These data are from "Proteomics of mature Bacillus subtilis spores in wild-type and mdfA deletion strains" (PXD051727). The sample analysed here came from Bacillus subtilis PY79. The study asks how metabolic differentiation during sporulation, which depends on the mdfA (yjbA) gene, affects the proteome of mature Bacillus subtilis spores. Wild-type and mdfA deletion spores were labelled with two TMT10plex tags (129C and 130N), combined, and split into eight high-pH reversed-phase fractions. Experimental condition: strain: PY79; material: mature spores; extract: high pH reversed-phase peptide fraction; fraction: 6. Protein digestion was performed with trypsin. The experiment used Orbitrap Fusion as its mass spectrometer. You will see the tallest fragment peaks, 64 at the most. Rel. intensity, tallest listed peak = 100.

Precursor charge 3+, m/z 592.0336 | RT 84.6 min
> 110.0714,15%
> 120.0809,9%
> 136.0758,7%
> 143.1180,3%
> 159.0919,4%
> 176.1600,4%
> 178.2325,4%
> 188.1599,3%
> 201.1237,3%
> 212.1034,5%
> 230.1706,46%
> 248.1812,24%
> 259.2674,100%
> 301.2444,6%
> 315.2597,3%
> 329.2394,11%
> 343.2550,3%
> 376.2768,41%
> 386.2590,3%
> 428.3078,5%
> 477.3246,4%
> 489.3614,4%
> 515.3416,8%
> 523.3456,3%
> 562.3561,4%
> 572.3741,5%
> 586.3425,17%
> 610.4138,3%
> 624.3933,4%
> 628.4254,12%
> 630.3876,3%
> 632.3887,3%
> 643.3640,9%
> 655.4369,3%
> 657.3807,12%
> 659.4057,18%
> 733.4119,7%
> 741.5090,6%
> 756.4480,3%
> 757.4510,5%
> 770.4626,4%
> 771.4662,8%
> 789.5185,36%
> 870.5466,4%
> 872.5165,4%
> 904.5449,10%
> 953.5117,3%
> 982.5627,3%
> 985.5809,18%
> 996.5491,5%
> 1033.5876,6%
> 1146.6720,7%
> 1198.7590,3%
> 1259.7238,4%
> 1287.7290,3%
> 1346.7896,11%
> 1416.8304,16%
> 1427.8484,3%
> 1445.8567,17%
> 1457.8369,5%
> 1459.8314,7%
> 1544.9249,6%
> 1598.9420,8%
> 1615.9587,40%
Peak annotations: {"tag ion": 230.1706, "a1+": 301.2444, "b1+": 329.2394, "y1+": 376.2768, "y5-H2O++": 386.2590, "b2+": 428.3078, "b3+": 515.3416, "y3-NH3+": 572.3741, "b4-H2O+": 610.4138, "b4+": 628.4254, "y9++": 630.3876, "y4-NH3+": 659.4057, "b5+": 741.5090, "y5+": 789.5185, "b6+": 870.5466, "y6+": 904.5449, "b7+": 985.5809, "y7+": 1033.5876, "y8+": 1146.6720, "y10+": 1346.7896, "y11-H2O+": 1427.8484, "y11+": 1445.8567}
Match: [TMT6plex]-VVSLIEDISGRK[TMT6plex] (0.99)
Modifications: a TMT 6/10/11-plex tag on the N-terminus and a TMT 6/10/11-plex tag on K12 | Calculated mass: 1773.0766 Da | Mass error: +1.3 ppm | Share of listed intensity explained: 42% | Bonds covered: 8 of 11 | Protein: Uncharacterized UDP-glucose epimerase YtcB (ytcB, O34886) | Species: Bacillus subtilis